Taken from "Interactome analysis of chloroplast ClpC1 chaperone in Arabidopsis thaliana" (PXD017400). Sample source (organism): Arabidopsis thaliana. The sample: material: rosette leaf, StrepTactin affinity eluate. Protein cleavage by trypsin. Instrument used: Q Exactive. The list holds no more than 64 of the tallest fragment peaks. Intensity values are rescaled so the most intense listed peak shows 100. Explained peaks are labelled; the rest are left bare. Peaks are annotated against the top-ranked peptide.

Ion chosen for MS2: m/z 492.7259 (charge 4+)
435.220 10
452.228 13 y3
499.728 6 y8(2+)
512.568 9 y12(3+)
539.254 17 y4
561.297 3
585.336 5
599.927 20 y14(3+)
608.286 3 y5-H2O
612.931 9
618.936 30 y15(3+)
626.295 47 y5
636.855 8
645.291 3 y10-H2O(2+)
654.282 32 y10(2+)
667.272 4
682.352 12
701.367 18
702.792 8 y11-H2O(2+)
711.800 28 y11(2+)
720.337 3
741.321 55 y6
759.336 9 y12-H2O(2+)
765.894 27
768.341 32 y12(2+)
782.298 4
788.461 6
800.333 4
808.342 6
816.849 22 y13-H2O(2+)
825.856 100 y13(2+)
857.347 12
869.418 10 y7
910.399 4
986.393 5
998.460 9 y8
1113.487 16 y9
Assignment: IGFDLDH[Carbamidomethyl]DEKDSSYNR (60%); alternatively IGFDLDHD[Carbamidomethyl]EKDSSYNR (15%); alternatively IGFDLD[Carbamidomethyl]HDEKDSSYNR (10%)
Same sequence; the site is what is uncertain.
Precursor neutral mass: 1966.874 Da